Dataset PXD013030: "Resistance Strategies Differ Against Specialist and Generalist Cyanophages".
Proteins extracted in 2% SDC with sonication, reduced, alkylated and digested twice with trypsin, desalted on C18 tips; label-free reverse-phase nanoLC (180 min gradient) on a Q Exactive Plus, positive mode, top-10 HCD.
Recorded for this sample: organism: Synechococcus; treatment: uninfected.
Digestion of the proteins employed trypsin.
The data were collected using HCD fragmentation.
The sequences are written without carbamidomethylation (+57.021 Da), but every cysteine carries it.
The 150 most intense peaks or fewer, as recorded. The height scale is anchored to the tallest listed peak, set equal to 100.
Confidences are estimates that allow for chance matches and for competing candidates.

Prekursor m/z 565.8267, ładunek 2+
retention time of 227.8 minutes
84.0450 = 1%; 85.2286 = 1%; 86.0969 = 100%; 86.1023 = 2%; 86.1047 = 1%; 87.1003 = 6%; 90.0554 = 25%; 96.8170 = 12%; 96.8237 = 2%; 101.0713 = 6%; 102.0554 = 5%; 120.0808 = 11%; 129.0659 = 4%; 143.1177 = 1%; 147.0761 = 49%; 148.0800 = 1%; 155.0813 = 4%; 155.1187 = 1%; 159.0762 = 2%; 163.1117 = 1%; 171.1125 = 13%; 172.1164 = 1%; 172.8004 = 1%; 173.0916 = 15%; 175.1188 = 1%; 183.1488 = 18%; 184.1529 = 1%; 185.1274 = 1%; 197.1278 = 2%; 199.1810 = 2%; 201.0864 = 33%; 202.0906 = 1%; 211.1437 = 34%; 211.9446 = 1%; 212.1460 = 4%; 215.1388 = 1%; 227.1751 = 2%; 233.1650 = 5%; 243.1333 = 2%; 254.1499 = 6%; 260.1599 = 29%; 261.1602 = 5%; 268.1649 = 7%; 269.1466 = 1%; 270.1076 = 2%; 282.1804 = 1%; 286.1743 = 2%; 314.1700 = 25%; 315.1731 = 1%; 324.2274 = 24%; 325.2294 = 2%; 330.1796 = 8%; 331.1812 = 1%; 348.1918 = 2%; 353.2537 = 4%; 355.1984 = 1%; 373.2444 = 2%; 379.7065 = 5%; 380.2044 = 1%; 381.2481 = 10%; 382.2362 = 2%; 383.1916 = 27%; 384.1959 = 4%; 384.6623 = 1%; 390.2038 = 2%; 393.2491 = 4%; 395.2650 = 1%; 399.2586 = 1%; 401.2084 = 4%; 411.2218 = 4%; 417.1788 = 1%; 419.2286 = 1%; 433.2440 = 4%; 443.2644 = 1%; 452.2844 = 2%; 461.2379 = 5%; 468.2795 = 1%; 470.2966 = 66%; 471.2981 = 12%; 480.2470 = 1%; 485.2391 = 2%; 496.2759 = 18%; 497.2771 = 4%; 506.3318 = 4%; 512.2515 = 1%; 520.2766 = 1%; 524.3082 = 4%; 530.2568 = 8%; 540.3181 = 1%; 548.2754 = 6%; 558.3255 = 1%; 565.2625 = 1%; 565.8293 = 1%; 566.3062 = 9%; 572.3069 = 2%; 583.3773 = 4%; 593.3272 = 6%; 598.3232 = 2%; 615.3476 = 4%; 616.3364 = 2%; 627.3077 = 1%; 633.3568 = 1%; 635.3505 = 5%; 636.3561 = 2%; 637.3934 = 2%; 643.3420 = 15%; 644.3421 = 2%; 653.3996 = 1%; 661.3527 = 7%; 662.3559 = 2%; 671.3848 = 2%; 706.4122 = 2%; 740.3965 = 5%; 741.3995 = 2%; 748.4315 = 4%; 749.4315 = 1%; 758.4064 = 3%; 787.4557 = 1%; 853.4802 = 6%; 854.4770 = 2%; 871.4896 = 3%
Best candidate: AELFSIPLLGA [near certain, 99%]
Modified residues: none
Molecular formula: C54H87N11O15
Mass error: +0.5 ppm
Explained intensity: 75%
Bonds covered: 9 of 10
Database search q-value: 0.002
Observed mass: 1129.639 Da
Termini: one end was not made by the enzyme
Stretches of unproven order: A1-E2
Identified fragments: 90.06 y1+; 147.08 y2+; 260.16 y3+; 373.24 y4+; 470.30 y5+; 583.38 y6+; 201.09 b2+; 314.17 b3+; 461.24 b4+; 548.28 b5+; 661.35 b6+; 758.41 b7+; 871.49 b8+; 129.07 y2-H2O+; 530.26 b5-H2O+; 643.34 b6-H2O+; 740.40 b7-H2O+; 853.48 b8-H2O+; 173.09 a2+; 286.17 a3+; 433.24 a4+; 520.28 a5+; 633.36 a6+; 565.83 parent++; 143.12 int. LG-CO; 171.11 int. LG; 183.15 int. IP-CO; 199.18 int. LL-CO; 211.14 int. IP; 215.14 int. EL-CO; 227.18 int. LL; 233.17 int. LF-CO; 243.13 int. EL; 261.16 int. LF; 324.23 int. IPL; 330.18 int. LFS-H2O; 348.19 int. LFS; 381.25 int. PLLG; 390.20 int. ELF; 84.05 imm E-H2O; 86.10 imm L/I; 102.06 imm E; 120.08 imm F; 87.10 imm L/I isotope; 148.08 y2+ isotope; 172.12 int. LG isotope; 184.15 int. IP-CO isotope; 202.09 b2+ isotope; 212.15 int. IP isotope; 315.17 b3+ isotope; 325.23 int. IPL isotope; 331.18 int. LFS-H2O isotope; 471.30 y5+ isotope; 644.34 b6-H2O+ isotope; 662.36 b6+ isotope; 741.40 b7-H2O+ isotope; 854.48 b8-H2O+ isotope